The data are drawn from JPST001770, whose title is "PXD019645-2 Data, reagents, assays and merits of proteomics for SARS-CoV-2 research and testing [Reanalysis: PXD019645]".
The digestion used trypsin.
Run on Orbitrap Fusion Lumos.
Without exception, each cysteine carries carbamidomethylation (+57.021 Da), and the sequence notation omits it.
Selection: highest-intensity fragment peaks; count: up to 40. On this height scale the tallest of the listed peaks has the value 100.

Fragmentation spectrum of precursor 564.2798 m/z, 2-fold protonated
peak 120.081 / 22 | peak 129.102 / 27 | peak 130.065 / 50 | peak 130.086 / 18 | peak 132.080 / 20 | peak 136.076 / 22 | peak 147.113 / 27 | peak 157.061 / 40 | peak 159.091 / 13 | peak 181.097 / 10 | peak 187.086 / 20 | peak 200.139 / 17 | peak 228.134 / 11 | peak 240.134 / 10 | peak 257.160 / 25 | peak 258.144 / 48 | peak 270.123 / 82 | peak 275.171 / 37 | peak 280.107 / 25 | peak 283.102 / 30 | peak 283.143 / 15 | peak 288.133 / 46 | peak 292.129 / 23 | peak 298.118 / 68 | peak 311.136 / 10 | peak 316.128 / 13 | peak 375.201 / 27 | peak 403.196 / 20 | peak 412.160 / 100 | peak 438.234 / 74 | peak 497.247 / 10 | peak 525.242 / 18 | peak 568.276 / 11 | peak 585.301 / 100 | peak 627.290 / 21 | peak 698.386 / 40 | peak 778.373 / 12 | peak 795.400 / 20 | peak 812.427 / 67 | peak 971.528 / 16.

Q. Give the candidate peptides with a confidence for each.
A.
  EWNLFYQK | near certain, 99%

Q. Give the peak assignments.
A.
- 412.160: b3-H2O
- 585.301: y4
- 438.234: y3
- 298.118: b2-H2O
- 812.427: y6
- 258.144: y2-NH3
- 288.133: a2
- 698.386: y5
- 275.171: y2
- 129.102: y1-H2O
- 147.113: y1
- 375.201: int. NLF
- 257.160: y2-H2O
- 292.129: int. YQ
- 120.081: F immonium
- 136.076: Y immonium
- 795.400: y6-NH3
- 525.242: b4-H2O
- 130.086: y1-NH3
- 200.139: int. NL-CO
- 283.143: int. FY-CO
- 159.091: W immonium
- 316.128: b2
- 568.276: y4-NH3
- 228.134: int. NL
- 311.136: int. FY